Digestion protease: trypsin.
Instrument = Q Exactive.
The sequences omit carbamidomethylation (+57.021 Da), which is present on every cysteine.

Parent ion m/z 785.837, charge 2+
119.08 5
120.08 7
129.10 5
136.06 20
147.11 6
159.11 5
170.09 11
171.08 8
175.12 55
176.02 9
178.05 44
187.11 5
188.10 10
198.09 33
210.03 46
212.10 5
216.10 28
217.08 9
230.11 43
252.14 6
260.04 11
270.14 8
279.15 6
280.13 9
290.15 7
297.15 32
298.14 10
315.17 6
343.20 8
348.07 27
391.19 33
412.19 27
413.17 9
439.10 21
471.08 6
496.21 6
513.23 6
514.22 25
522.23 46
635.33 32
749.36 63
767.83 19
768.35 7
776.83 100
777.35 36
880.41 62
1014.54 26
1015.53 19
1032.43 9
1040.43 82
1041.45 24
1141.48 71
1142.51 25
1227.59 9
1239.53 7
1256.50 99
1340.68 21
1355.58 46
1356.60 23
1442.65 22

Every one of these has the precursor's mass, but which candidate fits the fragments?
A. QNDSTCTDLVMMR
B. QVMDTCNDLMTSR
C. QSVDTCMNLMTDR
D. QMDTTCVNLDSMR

Selected: C, QSVDTCMNLMTDR.

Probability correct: 0.99
Annotation: 776.83 is parent-H2O 2+ | 1256.50 is y10 | 1040.43 is y8 | 1141.48 is y9 | 749.36 is y6 | 880.41 is y7 | 175.12 is y1 | 522.23 is y4 | 1355.58 is y11 | 391.19 is y3 | 198.09 is b2-H2O | 297.15 is b3-H2O | 635.33 is y5 | 216.10 is b2 | 412.19 is b4-H2O | 514.22 is b5-NH3 | 188.10 is a2 | 298.14 is b3-NH3 | 413.17 is b4-NH3 | 217.08 is DT internal | 1032.43 is b9-NH3 | 290.15 is y2 | 513.23 is b5-H2O | 315.17 is b3 | 187.11 is SV internal | 159.11 is SV-CO internal